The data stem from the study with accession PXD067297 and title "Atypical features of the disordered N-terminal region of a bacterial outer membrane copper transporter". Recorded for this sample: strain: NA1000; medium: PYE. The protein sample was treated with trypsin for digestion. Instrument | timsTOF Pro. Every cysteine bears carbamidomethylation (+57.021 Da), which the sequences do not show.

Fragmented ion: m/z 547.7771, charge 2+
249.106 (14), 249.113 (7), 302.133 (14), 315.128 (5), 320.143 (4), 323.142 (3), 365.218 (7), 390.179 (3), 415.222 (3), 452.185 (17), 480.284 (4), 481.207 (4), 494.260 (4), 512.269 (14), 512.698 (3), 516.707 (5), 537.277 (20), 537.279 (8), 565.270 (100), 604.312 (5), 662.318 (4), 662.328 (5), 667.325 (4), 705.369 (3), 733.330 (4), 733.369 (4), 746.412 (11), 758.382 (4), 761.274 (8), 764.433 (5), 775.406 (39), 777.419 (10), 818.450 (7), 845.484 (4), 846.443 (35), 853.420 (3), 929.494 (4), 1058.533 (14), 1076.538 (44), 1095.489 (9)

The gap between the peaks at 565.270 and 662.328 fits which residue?
The gap equals 97.058 and corresponds to proline (P), which has a residue mass of 97.053.

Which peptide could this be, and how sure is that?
{"HGQEIPLATE": "99%"}

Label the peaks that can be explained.
ion	m/z
y2 +TE	249.106
y3 +A	320.143
b3 +HGQ	323.142
b4 +E	452.185
b5 +I	565.270
b6 +P	662.328
b7 +L	775.406
b8 +A	846.443
y3-H2O	302.133
y4-H2O	415.222
y5-H2O	512.269
b7-NH3	758.382
a5	537.277
a8	818.450
int. GQE	315.128

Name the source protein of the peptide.
Glucokinase (glk, B8GXA8), residues 156 to 165.

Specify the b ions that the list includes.
b3, b4, b5, b6, b7 and b8.